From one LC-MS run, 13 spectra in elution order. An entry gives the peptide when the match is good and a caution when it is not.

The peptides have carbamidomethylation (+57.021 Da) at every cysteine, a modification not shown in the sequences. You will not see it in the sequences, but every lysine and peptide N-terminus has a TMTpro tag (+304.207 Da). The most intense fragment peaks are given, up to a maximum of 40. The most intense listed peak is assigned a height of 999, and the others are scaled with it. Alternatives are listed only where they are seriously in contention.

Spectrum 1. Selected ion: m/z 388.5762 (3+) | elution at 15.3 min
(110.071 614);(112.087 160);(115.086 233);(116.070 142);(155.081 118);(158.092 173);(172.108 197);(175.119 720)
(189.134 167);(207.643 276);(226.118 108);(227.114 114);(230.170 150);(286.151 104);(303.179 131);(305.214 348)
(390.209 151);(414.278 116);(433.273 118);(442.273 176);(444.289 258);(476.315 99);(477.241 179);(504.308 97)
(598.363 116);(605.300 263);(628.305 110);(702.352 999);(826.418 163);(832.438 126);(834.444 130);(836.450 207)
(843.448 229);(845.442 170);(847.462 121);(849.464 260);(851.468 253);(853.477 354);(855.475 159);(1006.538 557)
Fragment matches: nothing assigned
Ranking: unknown

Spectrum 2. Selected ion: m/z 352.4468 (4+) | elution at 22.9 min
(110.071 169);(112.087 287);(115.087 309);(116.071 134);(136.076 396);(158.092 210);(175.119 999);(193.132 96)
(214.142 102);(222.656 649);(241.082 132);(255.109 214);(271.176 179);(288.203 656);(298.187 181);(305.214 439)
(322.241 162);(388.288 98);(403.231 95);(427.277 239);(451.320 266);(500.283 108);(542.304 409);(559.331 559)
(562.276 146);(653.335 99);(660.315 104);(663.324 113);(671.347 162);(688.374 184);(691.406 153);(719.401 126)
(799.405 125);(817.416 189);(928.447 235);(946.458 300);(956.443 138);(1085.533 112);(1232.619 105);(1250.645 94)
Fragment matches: 112.087 imm R-NH3; 158.092 y1-NH3; 175.119 y1; 214.142 y3-NH3^2+; 222.656 y3^2+; 271.176 y2-NH3; 288.203 y2; 305.214 cleaved tag; 427.277 y3-NH3; 542.304 y4-NH3; 559.331 y4; 671.347 y5-NH3; 688.374 y5; 691.406 a3; 719.401 b3; 799.405 y6-H2O; 817.416 y6; 928.447 y7-H2O; 946.458 y7
Ranking: {"REEEDRLR": "near certain, 98%"}
Formula: C51[13C]7H100N18[15N]2O20; Backbone bonds with an ion: 7 of 7; Stretches of unproven order: none

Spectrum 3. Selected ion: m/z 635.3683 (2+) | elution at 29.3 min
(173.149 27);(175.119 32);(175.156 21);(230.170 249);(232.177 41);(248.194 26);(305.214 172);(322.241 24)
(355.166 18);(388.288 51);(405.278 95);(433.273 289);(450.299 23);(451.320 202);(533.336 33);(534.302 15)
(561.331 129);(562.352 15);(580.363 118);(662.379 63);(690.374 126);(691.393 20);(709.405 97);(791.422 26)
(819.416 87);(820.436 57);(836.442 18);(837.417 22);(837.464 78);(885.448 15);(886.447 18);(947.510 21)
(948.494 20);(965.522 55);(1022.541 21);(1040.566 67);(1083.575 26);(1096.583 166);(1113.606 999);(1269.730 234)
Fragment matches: nothing assigned
Ranking: unidentified

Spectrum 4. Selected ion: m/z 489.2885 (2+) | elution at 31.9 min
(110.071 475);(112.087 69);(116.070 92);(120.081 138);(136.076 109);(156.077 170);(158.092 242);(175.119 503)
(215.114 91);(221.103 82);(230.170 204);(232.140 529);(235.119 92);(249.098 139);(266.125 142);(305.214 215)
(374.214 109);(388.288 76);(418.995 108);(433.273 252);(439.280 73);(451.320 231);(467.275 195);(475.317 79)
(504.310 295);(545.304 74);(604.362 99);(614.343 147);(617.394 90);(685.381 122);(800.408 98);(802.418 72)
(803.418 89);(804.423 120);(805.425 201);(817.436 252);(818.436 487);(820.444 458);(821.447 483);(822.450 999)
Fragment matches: nothing assigned
Ranking: unidentified

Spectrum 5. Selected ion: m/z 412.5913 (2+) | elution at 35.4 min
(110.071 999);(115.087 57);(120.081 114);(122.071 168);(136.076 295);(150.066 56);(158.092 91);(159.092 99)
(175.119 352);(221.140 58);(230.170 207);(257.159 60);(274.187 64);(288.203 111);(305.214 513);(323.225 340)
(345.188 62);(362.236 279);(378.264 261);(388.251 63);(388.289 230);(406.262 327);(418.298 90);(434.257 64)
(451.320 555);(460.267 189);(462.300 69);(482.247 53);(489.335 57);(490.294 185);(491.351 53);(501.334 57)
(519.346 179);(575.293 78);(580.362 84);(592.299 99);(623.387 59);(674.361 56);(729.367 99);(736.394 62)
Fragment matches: nothing assigned
Ranking: no reliable match

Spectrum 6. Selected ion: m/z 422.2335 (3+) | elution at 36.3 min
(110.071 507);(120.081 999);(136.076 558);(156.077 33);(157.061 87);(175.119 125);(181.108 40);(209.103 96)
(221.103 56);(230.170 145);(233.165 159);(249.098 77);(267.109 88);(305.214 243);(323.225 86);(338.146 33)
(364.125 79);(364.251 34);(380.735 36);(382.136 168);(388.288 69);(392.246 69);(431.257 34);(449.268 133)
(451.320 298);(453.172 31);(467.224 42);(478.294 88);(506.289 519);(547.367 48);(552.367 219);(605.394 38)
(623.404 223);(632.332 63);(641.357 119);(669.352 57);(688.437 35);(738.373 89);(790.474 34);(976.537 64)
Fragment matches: nothing assigned
Ranking: no peptide assigned

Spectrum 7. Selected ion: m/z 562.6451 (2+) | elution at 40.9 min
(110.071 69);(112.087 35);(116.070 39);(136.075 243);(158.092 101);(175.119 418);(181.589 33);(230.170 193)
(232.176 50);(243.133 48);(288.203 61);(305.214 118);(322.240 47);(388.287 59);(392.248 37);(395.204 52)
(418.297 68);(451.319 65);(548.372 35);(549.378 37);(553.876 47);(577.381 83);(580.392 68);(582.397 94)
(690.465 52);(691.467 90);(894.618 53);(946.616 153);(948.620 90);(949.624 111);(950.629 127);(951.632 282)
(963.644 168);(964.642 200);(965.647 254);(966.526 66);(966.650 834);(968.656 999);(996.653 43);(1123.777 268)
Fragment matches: nothing assigned
Ranking: none found

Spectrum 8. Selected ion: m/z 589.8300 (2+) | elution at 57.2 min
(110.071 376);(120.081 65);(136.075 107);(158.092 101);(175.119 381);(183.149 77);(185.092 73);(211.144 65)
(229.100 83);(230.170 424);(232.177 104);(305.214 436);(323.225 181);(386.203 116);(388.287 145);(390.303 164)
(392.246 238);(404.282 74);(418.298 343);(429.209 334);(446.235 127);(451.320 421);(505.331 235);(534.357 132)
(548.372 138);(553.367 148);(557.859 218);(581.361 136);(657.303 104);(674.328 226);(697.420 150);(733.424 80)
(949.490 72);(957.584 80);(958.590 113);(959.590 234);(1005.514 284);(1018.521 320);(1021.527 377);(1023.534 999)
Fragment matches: 158.092 y1-NH3; 175.119 y1; 305.214 cleaved tag; 392.246 b1; 429.209 y4-NH3; 446.235 y4; 505.331 b2; 657.303 y6-NH3; 674.328 y6; 733.424 b4
Ranking: {"SIPMPSSR": "toss-up, 60%"}

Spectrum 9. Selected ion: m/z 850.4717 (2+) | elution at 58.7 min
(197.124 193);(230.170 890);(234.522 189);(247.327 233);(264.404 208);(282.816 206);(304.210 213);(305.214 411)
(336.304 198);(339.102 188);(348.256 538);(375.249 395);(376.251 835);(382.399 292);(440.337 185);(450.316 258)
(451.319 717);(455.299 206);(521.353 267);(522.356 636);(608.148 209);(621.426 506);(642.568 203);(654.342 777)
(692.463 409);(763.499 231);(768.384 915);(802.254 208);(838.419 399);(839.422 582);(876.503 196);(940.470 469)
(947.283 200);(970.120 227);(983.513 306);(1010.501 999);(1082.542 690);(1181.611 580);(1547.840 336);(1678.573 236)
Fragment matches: nothing assigned
Ranking: unknown

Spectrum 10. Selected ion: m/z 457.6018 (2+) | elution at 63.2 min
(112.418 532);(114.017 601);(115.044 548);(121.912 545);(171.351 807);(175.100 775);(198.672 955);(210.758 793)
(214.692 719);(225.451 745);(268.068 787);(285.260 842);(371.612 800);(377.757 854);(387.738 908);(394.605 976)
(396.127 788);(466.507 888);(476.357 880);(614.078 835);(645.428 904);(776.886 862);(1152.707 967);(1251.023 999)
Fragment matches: nothing assigned
Ranking: no reliable match

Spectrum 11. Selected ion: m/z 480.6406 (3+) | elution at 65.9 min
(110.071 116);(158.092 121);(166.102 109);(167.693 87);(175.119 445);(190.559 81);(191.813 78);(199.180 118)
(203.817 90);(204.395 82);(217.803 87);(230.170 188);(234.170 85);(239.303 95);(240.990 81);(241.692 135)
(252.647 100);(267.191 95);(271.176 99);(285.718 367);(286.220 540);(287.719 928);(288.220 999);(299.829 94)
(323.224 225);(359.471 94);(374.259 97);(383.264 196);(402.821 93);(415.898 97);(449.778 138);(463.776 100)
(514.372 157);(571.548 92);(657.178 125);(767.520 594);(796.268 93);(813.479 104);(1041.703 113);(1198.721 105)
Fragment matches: nothing assigned
Ranking: unassigned

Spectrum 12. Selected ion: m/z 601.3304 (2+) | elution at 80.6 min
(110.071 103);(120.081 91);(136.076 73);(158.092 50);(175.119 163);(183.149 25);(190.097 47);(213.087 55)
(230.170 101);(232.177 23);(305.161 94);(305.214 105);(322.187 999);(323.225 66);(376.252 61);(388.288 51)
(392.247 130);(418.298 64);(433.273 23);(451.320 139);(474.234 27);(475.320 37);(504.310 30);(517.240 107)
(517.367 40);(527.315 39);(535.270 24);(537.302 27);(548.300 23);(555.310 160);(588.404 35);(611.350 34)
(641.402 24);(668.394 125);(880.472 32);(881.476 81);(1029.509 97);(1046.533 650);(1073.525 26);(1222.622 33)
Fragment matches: 120.081 imm F; 136.076 imm Y; 158.092 y1-NH3; 175.119 y1; 213.087 int(PD); 305.161 y2-NH3; 305.214 cleaved tag; 322.187 y2; 392.247 b1; 517.240 y4-NH3; 527.315 a2; 537.302 b2-H2O; 555.310 b2; 668.394 b3; 880.472 b5
Ranking: {"SYLPDFR": "likely, 70%"}

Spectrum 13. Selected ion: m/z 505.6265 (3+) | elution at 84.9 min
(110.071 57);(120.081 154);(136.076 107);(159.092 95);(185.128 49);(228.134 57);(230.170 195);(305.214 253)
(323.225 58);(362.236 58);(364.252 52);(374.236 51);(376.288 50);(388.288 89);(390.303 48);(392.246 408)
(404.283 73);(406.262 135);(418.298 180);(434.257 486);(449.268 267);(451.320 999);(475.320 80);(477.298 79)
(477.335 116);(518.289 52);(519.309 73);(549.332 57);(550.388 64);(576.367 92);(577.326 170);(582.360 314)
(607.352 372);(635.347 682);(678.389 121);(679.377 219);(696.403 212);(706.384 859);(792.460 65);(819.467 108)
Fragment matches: 159.092 imm W; 185.128 int(AL); 228.134 int(LN); 305.214 cleaved tag; 364.252 a1; 392.246 b1; 449.268 b2; 451.320 y1; 582.360 y2; 607.352 a3; 635.347 b3; 678.389 y3-H2O; 679.377 y3-NH3; 696.403 y3; 706.384 b4; 792.460 y4-NH3; 819.467 b5
Ranking: {"SGWALNMK": "very likely, 95%"}
Formula: C56[13C]14H113N13[15N]4O17S; Backbone bonds with an ion: 7 of 7; Stretches of unproven order: none

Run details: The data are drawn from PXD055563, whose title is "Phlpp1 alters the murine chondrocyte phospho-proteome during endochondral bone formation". Species: Mus musculus. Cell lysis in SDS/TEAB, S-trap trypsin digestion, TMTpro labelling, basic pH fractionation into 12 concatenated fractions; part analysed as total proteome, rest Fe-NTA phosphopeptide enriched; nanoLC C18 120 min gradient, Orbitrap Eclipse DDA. Conditions of this sample: material: chondrocytes; extract: total protein (unenriched); fraction: 07. Proteins were subjected to digestion with trypsin.